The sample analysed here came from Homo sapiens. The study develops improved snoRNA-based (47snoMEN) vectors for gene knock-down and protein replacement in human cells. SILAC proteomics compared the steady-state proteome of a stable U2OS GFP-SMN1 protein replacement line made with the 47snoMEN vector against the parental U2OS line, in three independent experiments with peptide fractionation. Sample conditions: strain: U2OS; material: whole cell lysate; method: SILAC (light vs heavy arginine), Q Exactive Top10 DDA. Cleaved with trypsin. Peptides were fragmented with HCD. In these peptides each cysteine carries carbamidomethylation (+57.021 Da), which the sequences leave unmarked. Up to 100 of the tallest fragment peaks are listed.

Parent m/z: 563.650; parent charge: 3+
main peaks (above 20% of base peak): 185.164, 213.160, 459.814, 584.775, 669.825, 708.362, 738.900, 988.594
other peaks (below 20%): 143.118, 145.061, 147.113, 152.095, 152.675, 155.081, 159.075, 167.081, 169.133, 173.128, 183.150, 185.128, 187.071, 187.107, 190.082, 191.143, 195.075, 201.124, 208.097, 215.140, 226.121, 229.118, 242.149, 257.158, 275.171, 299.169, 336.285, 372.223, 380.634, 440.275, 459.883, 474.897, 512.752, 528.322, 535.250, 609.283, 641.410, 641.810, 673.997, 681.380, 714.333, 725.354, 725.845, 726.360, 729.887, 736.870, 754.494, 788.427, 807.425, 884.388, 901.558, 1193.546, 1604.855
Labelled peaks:
147.11  y1
275.17  y2
372.22  y3
528.32  y4
641.41  y5
754.49  y6
901.56  y7
988.59  y8
681.38  y12^2+
738.90  y13^2+
788.43  y14^2+
213.16  b2
257.16  y2-H2O
729.89  y13-H2O^2+
185.16  a2
Best candidate: LVN(+0.98)GTSQSFIIRPQK (prob. 0.98)
Theoretical neutral mass: 1687.9257 Da
Matched intensity: 36%
Protein match: Focal adhesion kinase 1 (PTK2, Q05397)
Protein positions: 350-364